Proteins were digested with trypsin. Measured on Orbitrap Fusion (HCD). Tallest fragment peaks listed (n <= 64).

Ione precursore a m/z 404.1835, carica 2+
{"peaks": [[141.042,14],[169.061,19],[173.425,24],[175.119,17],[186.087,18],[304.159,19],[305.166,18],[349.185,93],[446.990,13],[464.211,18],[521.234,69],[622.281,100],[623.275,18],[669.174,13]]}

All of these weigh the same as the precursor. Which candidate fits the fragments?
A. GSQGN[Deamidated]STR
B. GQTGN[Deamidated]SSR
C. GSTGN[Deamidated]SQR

Answer: B

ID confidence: 99%
Matched peaks:
* 175.119 = y1
* 349.185 = y3
* 464.211 = y4
* 521.234 = y5
* 622.281 = y6
* 186.087 = b2
* 169.061 = b2-NH3